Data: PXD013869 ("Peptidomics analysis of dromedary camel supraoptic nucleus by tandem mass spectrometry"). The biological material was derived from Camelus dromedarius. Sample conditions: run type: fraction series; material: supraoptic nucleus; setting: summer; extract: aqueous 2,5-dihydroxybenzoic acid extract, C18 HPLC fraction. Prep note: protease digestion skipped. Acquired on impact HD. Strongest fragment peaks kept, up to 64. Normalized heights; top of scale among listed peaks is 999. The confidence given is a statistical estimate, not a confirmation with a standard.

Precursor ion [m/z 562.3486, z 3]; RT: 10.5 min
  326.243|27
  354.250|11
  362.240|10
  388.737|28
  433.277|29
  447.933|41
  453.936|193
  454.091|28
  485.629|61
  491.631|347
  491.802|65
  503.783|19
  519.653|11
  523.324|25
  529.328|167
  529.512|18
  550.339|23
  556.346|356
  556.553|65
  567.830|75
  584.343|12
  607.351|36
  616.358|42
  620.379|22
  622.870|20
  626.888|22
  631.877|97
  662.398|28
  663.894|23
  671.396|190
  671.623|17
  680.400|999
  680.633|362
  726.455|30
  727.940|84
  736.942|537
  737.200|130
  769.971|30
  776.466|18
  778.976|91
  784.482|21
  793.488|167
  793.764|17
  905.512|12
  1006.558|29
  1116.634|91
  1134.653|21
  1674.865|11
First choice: VLLPKKTESQKAKSK
Probability correct: 99%
PTMs: none
Elemental formula: C75H137N21O22
Theoretical neutral mass: 1684.0247 Da
Explained intensity: 73%
Bonds covered: 12 of 14
From protein: Histone H2A (Cadr_000029224, A0A5N4C5Y0)
Taxon: Camelus dromedarius
Neutral mass: 1684.024 Da
Fragment annotation:
326.243  b3
354.250  int PKK
362.240  y3
388.737  y7 2+
433.277  y4
453.936  y12 3+
491.631  y13 3+
503.783  y9 2+
529.328  y14 3+
556.346  p-H2O 3+
567.830  y10 2+
584.343  int PKKTE
622.870  y11-H2O 2+
626.888  b11 2+
631.877  y11 2+
680.400  y12 2+
726.455  b13 2+
727.940  y13-H2O 2+
736.942  y13 2+
769.971  b14 2+
776.466  y7
784.482  y14-H2O 2+
793.488  y14 2+
905.512  y8
1006.558  y9
1116.634  y10-H2O
1134.653  y10